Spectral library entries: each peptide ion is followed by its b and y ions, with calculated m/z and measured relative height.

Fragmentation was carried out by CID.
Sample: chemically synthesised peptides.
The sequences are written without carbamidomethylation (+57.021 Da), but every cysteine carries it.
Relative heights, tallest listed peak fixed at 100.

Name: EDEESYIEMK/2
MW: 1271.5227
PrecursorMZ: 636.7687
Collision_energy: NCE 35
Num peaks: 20
245.077 6 b2
278.153 27 y2
342.175 2 y5^2
374.119 5 b3
407.196 79 y3
450.213 1 y7^2
503.162 6 b4
514.734 5 y8^2
520.280 76 y4
572.247 26 y9^2
590.194 5 b5
683.343 64 y5
753.257 5 b6
770.375 100 y6
866.341 10 b7
899.418 28 y7
995.384 6 b8
1028.460 16 y8
1126.424 3 b9
1143.487 2 y9

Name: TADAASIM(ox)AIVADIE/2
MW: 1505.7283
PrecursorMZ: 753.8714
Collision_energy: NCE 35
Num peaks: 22
261.145 11 y2
288.119 3 b3
359.156 3 b4
376.171 11 y3
430.193 15 b5
447.209 31 y4
517.225 9 b6
546.277 85 y5
630.309 20 b7
659.361 17 y6
730.398 23 y7
777.345 14 b8
848.382 11 b9
877.434 35 y8
961.466 100 b10
990.518 15 y9
1060.534 55 b11
1077.550 23 y10
1131.571 28 b12
1148.587 3 y11
1246.598 74 b13
1359.682 11 b14

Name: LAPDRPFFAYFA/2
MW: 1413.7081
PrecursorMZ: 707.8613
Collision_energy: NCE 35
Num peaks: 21
237.123 10 y2
400.187 4 y3
471.224 3 y4
472.753 3 b8^2
508.272 3 b9^2
509.761 2 y8^2
553.309 5 b5
567.274 2 y9^2
589.803 31 b10^2
615.801 100 y10^2
618.292 12 y5
650.362 7 b6
651.319 15 y11^2
663.338 56 b11^2
797.430 3 b7
862.413 6 y7
944.499 6 b8
1015.536 11 b9
1018.515 2 y8
1178.599 26 b10
1230.594 6 y10

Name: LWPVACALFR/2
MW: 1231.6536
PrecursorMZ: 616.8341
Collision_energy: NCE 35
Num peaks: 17
300.171 31 b2
322.187 4 y2
397.223 1 b3
435.271 2 y3
467.252 89 y8^2
496.292 2 b4
506.309 3 y4
560.292 6 y9^2
567.329 6 b5
666.339 6 y5
727.360 3 b6
737.376 5 y6
798.397 2 b7
836.445 2 y7
911.481 3 b8
933.497 100 y8
1058.549 1 b9

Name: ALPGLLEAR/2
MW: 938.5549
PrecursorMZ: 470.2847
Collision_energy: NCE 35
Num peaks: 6
185.128 2 b2
375.199 1 y3
378.224 100 y7^2
452.287 2 b5
488.283 2 y4
755.441 9 y7

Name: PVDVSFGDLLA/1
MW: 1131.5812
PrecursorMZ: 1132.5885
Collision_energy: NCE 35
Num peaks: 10
411.224 3 b4
498.256 3 b5
635.340 4 y6
645.324 3 b6
702.346 3 b7
722.372 10 y7
817.373 32 b8
930.457 64 b9
1035.536 9 y10
1043.541 100 b10

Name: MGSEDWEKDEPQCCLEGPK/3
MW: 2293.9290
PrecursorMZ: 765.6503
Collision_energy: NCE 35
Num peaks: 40
276.101 3 b3
301.187 10 y3
352.176 1 y6^2
405.144 4 b4
430.230 5 y4
432.191 5 y7^2
496.220 2 y8^2
520.171 8 b5
539.711 4 b9^2
543.314 5 y5
544.747 100 y9^2
604.232 8 b10^2
609.268 4 y10^2
652.759 8 b11^2
666.782 2 y11^2
703.344 21 y6
706.250 5 b6
716.788 10 b12^2
730.829 15 y12^2
795.350 16 y13^2
796.803 7 b13^2
835.293 6 b7
863.375 30 y7
888.390 57 y14^2
933.361 2 b15^2
945.904 51 y15^2
963.388 2 b8
991.434 8 y8
997.882 9 b16^2
1010.425 24 y16^2
1026.393 3 b17^2
1053.941 34 y17^2
1074.919 5 b18^2
1078.415 6 b9
1082.452 70 y18^2
1088.486 22 y9
1207.457 31 b10
1217.529 2 y10
1332.556 2 y11
1432.568 1 b12

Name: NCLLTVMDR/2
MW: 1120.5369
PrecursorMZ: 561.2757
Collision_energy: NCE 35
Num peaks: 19
175.119 6 y1
260.631 1 y4^2
275.081 49 b2
290.146 10 y2
311.155 2 y5^2
367.697 3 y6^2
388.165 62 b3
421.186 36 y3
424.239 3 y7^2
501.249 48 b4
504.254 18 y8^2
520.255 33 y4
602.297 9 b5
621.302 100 y5
701.365 8 b6
734.387 88 y6
832.406 4 b7
847.471 90 y7
947.432 8 b8

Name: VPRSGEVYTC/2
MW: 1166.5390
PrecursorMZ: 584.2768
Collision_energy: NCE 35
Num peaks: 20
179.048 18 y1
280.096 50 y2
353.230 4 b3
440.262 2 b4
443.159 29 y3
444.732 3 b8^2
486.216 14 y8^2
495.256 13 b9^2
497.283 6 b5
534.743 22 y9^2
542.228 6 y4
626.326 17 b6
671.271 3 y5
725.394 65 b7
728.292 1 y6
815.324 5 y7
888.457 100 b8
971.425 11 y8
989.505 70 b9
1068.478 2 y9

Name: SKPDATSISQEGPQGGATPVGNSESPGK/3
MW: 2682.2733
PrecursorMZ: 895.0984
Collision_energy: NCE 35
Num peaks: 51
301.187 7 y3
388.219 7 y4
428.214 3 b4
486.243 8 y10^2
499.251 2 b5
517.262 2 y5
536.767 6 y11^2
600.299 6 b6
601.288 2 b12^2
604.294 8 y6
629.307 5 y14^2
687.331 3 b7
693.336 1 y15^2
713.844 4 b14^2
718.337 5 y7
741.863 15 y16^2
742.355 18 b15^2
770.866 30 b16^2
775.358 27 y8
800.415 22 b8
806.384 12 b17^2
834.895 9 y18^2
856.908 48 b18^2
874.427 11 y9
942.440 29 y20^2
954.969 8 b20^2
971.479 100 y10
983.479 3 b21^2
998.982 2 y21^2
1015.505 8 b10
1040.501 3 b22^2
1042.498 8 y22^2
1072.527 28 y11
1093.022 8 y23^2
1128.541 5 y24^2
1143.564 6 y12
1144.548 20 b11
1148.538 14 b24^2
1192.054 19 b25^2
1200.585 11 y13
1201.570 17 b12
1234.580 33 y26^2
1240.580 5 b26^2
1257.607 16 y14
1269.091 5 b27^2
1426.681 4 b14
1483.702 2 b15
1539.740 1 y17
1540.724 2 b16
1611.761 3 b17
1712.809 4 b18

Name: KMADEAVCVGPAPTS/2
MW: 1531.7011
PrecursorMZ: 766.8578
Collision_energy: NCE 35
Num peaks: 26
260.143 2 b2
304.150 50 y3
373.181 2 b7^2
446.207 4 b4
472.240 9 y5
502.731 2 b9^2
529.262 54 y6
531.241 2 b10^2
575.249 7 b5
615.286 3 b12^2
628.330 11 y7
646.286 12 b6
663.813 6 b13^2
714.336 62 b14^2
745.355 75 b7
788.361 53 y8
887.429 7 y9
905.386 12 b8
958.466 7 y10
1004.454 100 b9
1061.475 15 b10
1087.509 4 y11
1202.536 2 y12
1229.565 99 b12
1273.573 2 y13
1404.613 4 y14

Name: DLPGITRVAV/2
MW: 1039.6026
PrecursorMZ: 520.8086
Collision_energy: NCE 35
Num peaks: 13
189.123 2 y2
229.118 1 b2
406.753 100 y8^2
426.751 3 b8^2
444.293 1 y4
462.269 23 b9^2
496.277 6 b5
545.341 7 y5
715.446 1 y7
753.425 2 b7
812.499 5 y8
852.494 7 b8
923.531 3 b9

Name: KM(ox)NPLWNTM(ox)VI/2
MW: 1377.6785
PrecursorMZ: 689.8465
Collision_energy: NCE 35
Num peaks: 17
231.170 4 y2
276.138 2 b2
378.206 4 y3
390.181 9 b3
479.253 9 y4
487.233 2 b4
574.765 27 b9^2
593.296 22 y5
600.317 36 b5
624.299 100 b10^2
779.376 21 y6
786.397 39 b6
900.440 12 b7
989.512 9 y8
1001.487 6 b8
1103.555 2 y9
1148.523 12 b9

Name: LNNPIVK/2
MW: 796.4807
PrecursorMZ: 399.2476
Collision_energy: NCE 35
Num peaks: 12
147.113 19 y1
228.134 45 b2
246.181 9 y2
285.684 6 y5^2
342.177 16 b3
359.265 2 y3
439.230 1 b4
456.318 31 y4
552.314 5 b5
570.361 100 y5
651.382 20 b6
684.404 30 y6